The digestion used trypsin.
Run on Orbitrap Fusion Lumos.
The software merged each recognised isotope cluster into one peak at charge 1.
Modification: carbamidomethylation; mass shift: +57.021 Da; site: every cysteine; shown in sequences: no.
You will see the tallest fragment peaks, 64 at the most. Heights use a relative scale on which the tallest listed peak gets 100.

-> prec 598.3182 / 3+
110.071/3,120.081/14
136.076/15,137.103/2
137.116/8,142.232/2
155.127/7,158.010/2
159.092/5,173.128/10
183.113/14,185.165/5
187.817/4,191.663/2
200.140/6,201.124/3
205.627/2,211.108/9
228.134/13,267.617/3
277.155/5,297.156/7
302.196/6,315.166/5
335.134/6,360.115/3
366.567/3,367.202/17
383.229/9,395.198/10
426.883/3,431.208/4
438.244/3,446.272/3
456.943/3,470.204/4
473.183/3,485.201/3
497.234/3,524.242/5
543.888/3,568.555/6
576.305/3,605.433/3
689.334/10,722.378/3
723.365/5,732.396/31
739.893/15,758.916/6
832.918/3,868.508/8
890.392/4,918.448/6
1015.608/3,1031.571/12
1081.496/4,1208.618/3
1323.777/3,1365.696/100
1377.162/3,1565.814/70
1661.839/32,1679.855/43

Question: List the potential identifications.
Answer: LNSIGNYYK(+8.01)PWFFK(+8.01), very high

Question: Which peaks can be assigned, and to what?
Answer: 120.081 [Imm-F] | 136.076 [Imm-Y] | 137.116 [y1-H2O] | 155.127 [y1] | 159.092 [Imm-W] | 173.128 [internal SI-CO] | 183.113 [internal SI-H2O] | 200.140 [a2] | 201.124 [internal SI] | 211.108 [b2-NH3] | 228.134 [b2] | 297.156 [b3-H2O] | 302.196 [y2] | 315.166 [b3] | 335.134 [internal GNY] | 431.208 [internal PWF] | 732.396 [y5] | 739.893 [y11++] | 868.508 [y6] | 1031.571 [y7] | 1365.696 [y10] | 1565.814 [y12] | 1661.839 [y13-H2O] | 1679.855 [y13]

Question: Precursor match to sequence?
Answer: The calculated m/z is 598.3179, so the error is +0.5 ppm.